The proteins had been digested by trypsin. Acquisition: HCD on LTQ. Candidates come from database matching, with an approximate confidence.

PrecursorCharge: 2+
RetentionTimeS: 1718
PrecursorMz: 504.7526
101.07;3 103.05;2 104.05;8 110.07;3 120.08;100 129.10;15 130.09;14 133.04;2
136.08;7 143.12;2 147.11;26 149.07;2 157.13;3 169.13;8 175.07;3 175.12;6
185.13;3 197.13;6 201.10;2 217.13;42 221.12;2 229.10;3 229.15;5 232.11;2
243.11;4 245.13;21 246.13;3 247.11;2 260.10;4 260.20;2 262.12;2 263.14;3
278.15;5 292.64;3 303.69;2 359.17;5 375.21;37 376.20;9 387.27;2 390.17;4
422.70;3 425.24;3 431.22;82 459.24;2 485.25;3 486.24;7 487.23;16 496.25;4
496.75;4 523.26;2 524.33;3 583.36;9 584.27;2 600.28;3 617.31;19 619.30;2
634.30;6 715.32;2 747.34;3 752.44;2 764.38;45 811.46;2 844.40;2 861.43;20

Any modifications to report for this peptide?
None to report.

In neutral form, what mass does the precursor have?
By the relation M = (m/z − 1.00728) × 2, M is 1007.491 Da.

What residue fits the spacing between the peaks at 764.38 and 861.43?
The gap comes to 97.05. The residue that fits is proline (P), residue mass 97.05.

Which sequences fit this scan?
FPFNQPMK
Confidence in the match: 0.99

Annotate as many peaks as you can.
101.07 is immonium Q | 104.05 is immonium M | 120.08 is immonium F | 129.10 is y1-18 | 130.09 is y1-17 | 147.11 is y1 | 201.10 is int PM-28 | 217.13 is a2 | 229.10 is int PM | 243.11 is int NQ | 245.13 is b2 | 262.12 is int FN | 278.15 is y2 | 359.17 is int PFN | 375.21 is y3 | 390.17 is int FNQ | 422.70 is y7-17(2+) | 431.22 is y7(2+) | 485.25 is y4-18 | 487.23 is int PFNQ | 600.28 is y5-17 | 617.31 is y5 | 634.30 is b5 | 715.32 is int PFNQPM | 747.34 is y6-17 | 764.38 is y6 | 861.43 is y7

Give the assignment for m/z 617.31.
The signal at m/z 617.31 is annotated y5: the last 5 residues (NQPMK), charge 1+.

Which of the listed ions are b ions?
b2 and b5.

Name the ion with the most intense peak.
At m/z 120.08 the ion is immonium F, which denotes the immonium ion of phenylalanine.

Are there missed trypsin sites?
Zero missed sites.